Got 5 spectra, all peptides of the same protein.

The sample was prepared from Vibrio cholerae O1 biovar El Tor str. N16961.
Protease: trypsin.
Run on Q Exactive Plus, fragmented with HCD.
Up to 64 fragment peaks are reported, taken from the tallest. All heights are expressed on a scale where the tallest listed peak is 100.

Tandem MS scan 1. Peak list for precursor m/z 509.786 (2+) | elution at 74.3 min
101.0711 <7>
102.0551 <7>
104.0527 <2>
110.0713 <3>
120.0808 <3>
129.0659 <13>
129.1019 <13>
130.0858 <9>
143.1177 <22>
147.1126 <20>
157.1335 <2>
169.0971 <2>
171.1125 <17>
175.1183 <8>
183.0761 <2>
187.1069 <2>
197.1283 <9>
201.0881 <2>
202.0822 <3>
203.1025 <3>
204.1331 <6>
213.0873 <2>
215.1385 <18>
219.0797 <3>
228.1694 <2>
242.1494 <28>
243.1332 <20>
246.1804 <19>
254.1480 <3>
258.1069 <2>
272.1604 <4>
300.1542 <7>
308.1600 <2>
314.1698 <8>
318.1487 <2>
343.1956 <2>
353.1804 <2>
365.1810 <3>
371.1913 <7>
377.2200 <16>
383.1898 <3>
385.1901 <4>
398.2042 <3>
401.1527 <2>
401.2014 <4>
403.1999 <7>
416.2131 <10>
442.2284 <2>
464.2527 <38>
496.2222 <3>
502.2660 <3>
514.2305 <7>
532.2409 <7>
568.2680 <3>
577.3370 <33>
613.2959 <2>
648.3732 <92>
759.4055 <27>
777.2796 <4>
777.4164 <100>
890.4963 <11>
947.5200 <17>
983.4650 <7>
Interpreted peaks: 147.1126: y1 +K, 246.1804: y2 +V, 377.2200: y3 +M, 464.2527: y4 +S, 577.3370: y5 +L, 648.3732: y6 +A, 777.4164: y7 +E, 890.4963: y8 +L, 947.5200: y9 +G, 129.0659: b2 +AG, 242.1494: b3 +L, 371.1913: b4 +E, 442.2284: b5 +A, 129.1019: y1-H2O, 130.0858: y1-NH3, 228.1694: y2-H2O, 759.4055: y7-H2O, 353.1804: b4-H2O, 101.0711: a2, 343.1956: a4, 143.1177: internal-GL-CO, 171.1125: internal-GL, 183.0761: internal-EA-H2O, 201.0881: internal-EA, 215.1385: internal-LE-CO, 219.0797: internal-SM, 243.1332: internal-LE, 254.1480: internal-ALS-H2O, 272.1604: internal-ALS, 300.1542: internal-GLE, 314.1698: internal-LEA, 318.1487: internal-SMV, 401.2014: internal-EALS, 403.1999: internal-ALSM, 102.0551: imm E, 104.0527: imm M
Candidate: AGLEALSMVK
Estimated confidence: 0.99

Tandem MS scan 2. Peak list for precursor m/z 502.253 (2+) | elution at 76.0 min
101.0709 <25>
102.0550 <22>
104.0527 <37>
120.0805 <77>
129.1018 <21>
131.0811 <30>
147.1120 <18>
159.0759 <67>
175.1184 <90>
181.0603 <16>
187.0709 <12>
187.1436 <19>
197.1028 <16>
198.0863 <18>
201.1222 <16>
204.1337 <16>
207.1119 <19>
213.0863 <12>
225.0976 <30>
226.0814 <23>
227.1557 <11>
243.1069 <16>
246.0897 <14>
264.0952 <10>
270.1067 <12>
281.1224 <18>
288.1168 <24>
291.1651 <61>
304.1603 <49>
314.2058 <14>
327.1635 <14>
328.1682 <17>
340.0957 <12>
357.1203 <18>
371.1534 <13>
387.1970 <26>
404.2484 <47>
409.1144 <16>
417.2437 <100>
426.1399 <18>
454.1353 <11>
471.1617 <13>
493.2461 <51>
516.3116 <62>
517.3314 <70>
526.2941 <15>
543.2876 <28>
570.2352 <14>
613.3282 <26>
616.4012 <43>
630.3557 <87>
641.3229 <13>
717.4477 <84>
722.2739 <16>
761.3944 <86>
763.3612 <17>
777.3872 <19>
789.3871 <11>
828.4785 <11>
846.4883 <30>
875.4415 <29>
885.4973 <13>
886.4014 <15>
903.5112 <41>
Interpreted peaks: 175.1184: y1 +R, 304.1603: y2 +E, 417.2437: y3 +L, 516.3116: y4 +V, 630.3557: y5 +N, 761.3944: y6 +M, 875.4415: y7 +N, 243.1069: b2 +QN, 613.3282: y5-NH3, 225.0976: b2-H2O, 226.0814: b2-NH3, 357.1203: b3-NH3, 471.1617: b4-NH3, 570.2352: b5-NH3, 101.0709: a1, 493.2461: parent-H2O 2+, 102.0550: imm E, 104.0527: imm M
Candidate: QNMNVLER
Estimated confidence: 0.99

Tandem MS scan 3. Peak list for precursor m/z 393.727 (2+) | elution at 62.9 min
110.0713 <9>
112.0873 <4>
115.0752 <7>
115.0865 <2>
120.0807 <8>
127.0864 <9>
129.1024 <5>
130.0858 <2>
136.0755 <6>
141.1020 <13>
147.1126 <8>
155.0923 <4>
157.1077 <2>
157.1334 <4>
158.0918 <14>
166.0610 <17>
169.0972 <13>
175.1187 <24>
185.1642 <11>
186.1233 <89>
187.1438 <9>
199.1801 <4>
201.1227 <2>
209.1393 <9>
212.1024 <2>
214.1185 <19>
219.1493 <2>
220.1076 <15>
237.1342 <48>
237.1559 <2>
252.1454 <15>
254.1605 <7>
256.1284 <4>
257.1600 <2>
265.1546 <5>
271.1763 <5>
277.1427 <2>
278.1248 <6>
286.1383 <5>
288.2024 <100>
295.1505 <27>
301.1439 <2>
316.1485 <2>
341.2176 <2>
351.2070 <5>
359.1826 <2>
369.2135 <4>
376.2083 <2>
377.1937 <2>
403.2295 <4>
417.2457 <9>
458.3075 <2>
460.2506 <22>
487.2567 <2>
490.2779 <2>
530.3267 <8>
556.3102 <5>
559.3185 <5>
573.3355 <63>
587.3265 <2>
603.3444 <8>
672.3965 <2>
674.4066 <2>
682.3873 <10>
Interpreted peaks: 175.1187: y1 +R, 288.2024: y2 +I, 403.2295: y3 +D, 460.2506: y4 +G, 573.3355: y5 +I, 672.3965: y6 +V, 214.1185: b2 +NV, 157.1077: y1-H2O, 158.0918: y1-NH3, 271.1763: y2-NH3, 556.3102: y5-NH3, 186.1233: a2, 286.1383: internal-IGD, 112.0873: imm R-NH3
Candidate: NVIGDIR
Estimated confidence: 0.98

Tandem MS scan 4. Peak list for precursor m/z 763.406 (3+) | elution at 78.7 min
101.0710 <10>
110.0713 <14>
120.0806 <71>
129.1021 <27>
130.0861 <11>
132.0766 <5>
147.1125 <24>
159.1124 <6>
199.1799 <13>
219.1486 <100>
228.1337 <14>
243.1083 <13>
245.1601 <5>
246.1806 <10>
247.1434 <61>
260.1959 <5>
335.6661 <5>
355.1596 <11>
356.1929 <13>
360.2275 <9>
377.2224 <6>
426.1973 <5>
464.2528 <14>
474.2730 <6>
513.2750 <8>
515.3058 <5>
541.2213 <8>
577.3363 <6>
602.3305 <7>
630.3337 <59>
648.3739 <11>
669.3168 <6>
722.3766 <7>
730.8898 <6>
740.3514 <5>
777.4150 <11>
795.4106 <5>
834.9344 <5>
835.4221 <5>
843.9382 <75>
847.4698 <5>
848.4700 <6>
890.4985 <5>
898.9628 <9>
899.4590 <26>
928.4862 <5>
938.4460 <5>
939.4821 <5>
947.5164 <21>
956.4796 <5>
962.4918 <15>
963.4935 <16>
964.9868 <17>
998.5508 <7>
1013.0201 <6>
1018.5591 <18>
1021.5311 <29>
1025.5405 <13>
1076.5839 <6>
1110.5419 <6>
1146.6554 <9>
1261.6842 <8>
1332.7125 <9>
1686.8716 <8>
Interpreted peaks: 147.1125: y1 +K, 246.1806: y2 +V, 377.2224: y3 +M, 464.2528: y4 +S, 577.3363: y5 +L, 648.3739: y6 +A, 777.4150: y7 +E, 890.4985: y8 +L, 947.5164: y9 +G, 1018.5591: y10 +A, 1146.6554: y11 +K, 1261.6842: y12 +D, 1332.7125: y13 +A, 730.8898: y14 2+ +Q, 795.4106: y15 2+ +E, 1686.8716: y16 +P, 843.9382: y16 2+, 964.9868: y18 2+ +NQ, 1021.5311: y19 2+ +L, 247.1434: b2 +FV, 360.2275: b3 +L, 474.2730: b4 +N, 602.3305: b5 +Q, 956.4796: b8 +PEQ, 129.1021: y1-H2O, 130.0861: y1-NH3, 722.3766: y14-NH3 2+, 834.9344: y16-H2O 2+, 835.4221: y16-NH3 2+, 898.9628: y17-H2O 2+, 899.4590: y17-NH3 2+, 219.1486: a2, 928.4862: a8, 228.1337: internal-LN, 243.1083: internal-NQ, 355.1596: internal-QPE, 356.1929: internal-LNQ, 426.1973: internal-PEQA, 541.2213: internal-PEQAD, 669.3168: internal-PEQADK, 101.0710: imm Q, 120.0806: imm F
Candidate: FVLNQPEQADKAGLEALSMVK
Estimated confidence: 0.99

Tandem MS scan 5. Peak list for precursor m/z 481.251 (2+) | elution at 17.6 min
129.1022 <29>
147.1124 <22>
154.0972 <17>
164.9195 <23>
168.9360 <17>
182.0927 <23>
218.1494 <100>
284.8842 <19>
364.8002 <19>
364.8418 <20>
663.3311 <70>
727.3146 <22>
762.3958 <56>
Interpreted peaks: 147.1124: y1 +K, 218.1494: y2 +A, 663.3311: y6, 762.3958: y7 +V, 129.1022: y1-H2O, 182.0927: b2-H2O, 727.3146: b7-NH3
Candidate: QAVSKDDAK
Estimated confidence: 0.99

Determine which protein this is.
PTS system, trehalose-specific IIBC component (VC_0910, Q9KTJ2).

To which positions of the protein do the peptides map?
FVLNQPEQADKAGLEALSMVK (38-58), AGLEALSMVK (49-58), QAVSKDDAK (89-97), QNMNVLER (102-109), NVIGDIR (136-142).

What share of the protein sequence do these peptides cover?
Out of 478 residues, 45; that is 9%.